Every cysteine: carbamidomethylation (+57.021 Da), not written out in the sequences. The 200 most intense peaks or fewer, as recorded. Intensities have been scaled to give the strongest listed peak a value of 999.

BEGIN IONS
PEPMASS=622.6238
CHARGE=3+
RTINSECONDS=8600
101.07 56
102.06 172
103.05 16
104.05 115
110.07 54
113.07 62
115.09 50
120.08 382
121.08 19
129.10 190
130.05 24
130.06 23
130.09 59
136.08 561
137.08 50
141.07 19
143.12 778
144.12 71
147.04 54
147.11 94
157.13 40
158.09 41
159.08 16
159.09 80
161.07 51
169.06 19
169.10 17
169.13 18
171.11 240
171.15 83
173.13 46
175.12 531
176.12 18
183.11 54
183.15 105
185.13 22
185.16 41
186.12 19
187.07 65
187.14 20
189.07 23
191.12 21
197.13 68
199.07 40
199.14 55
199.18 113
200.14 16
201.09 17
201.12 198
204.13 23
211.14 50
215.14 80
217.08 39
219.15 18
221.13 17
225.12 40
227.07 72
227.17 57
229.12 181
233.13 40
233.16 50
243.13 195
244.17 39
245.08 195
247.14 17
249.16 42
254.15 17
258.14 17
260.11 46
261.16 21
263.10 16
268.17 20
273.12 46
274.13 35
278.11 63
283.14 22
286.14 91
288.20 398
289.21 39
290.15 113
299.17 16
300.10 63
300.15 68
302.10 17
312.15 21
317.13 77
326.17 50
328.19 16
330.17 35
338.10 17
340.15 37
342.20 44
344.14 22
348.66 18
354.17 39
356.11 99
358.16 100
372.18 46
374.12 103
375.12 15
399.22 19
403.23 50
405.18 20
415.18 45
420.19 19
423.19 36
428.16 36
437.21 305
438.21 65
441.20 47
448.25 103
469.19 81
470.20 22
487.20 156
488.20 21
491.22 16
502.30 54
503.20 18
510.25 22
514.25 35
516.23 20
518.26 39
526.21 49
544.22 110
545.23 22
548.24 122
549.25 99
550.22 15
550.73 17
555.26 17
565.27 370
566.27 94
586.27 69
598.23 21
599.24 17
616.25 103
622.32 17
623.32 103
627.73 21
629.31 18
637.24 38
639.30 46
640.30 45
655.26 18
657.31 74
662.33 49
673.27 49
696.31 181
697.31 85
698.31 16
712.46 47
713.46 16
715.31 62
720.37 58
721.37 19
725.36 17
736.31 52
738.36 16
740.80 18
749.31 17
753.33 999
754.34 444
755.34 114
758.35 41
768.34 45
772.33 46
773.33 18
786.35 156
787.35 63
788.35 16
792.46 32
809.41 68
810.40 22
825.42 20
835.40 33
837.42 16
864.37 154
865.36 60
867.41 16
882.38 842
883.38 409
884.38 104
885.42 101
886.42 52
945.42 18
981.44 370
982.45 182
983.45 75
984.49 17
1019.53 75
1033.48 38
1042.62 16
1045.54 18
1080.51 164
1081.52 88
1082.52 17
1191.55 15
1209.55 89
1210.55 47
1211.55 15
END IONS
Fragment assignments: {"101.07": "immonium Q", "102.06": "immonium E", "104.05": "immonium M", "120.08": "immonium F", "121.08": "immonium F isotope", "143.12": "a(2)", "144.12": "a(2) isotope", "158.09": "y(1)-17", "159.08": "internal-EG-28", "161.07": "internal-GM-28", "169.06": "internal-EG-18", "171.11": "b(2)", "171.15": "internal-VV-28", "175.12": "y(1)", "176.12": "y(1) isotope", "187.07": "internal-EG", "189.07": "internal-GM", "199.14": "internal-VV", "201.12": "internal-EV-28", "215.14": "internal-IE-28", "217.08": "internal-ED-28", "225.12": "internal-IE-18", "227.07": "internal-ED-18", "229.12": "internal-EV", "243.13": "internal-IE", "245.08": "internal-ED", "260.11": "internal-MQ", "263.10": "internal-FD", "273.12": "y(2)-17", "274.13": "y(4)-18^2+", "283.14": "y(4)^2+", "286.14": "internal-VEG", "290.15": "y(2)", "300.15": "b(3)", "317.13": "internal-GMQ", "328.19": "internal-EVV", "340.15": "y(5)-17^2+", "342.20": "internal-LEV", "348.66": "y(5)^2+", "354.17": "internal-ELE-18", "356.11": "internal-EDE-18", "358.16": "internal-IED", "372.18": "internal-ELE", "374.12": "internal-EDE", "375.12": "internal-EDE isotope", "415.18": "b(4)", "420.19": "y(3)-17", "437.21": "y(3)", "438.21": "y(3) isotope", "487.20": "internal-IEDE", "488.20": "internal-IEDE isotope", "491.22": "y(8)^2+", "516.23": "a(5)", "526.21": "b(5)-18", "544.22": "b(5)", "548.24": "y(4)-17", "565.27": "y(4)", "566.27": "y(4) isotope", "629.31": "a(6)", "639.30": "b(6)-18", "657.31": "b(6)", "696.31": "y(5)", "697.31": "y(5) isotope", "736.31": "y(6)-17", "753.33": "y(6)", "754.34": "y(6) isotope", "755.34": "y(6) 2nd isotope", "758.35": "a(7)", "768.34": "b(7)-18", "786.35": "b(7)", "787.35": "b(7) isotope", "788.35": "b(7) 2nd isotope", "864.37": "y(7)-18", "867.41": "b(8)-18", "882.38": "y(7)", "883.38": "y(7) isotope", "884.38": "y(7) 2nd isotope", "885.42": "b(8)", "886.42": "b(8) isotope", "981.44": "y(8)", "982.45": "y(8) isotope", "983.45": "y(8) 2nd isotope", "984.49": "b(9)", "1080.51": "y(9)", "1081.52": "y(9) isotope", "1082.52": "y(9) 2nd isotope", "1191.55": "y(10)-18", "1209.55": "y(10)", "1210.55": "y(10) isotope", "1211.55": "y(10) 2nd isotope"}
Putative IDs: {"GIEDELEVVEGMQFDR": "99%"}
Mods: none | Molecular formula: C79H124N20O30S | Precursor mass error: -0.9 ppm | Matched intensity: 68% | Cleavages seen: 14 of 15 | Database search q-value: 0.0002 | Measured neutral mass: 1864.850 Da

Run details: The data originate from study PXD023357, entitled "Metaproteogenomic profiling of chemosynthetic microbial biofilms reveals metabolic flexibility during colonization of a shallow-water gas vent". Experimental condition: organism: microbial mat metagenome (Epsilon- and Gammaproteobacteria); material: filamentous microbial biofilm; setting: shallow-water marine gas vent, about 3 m depth; extract: total protein, Laemmli buffer and urea, in-gel trypsin digest; method: label-free nanoLC-MS/MS, C18, Q Exactive HF, data-dependent acquisition. Peptides were generated by digestion with trypsin.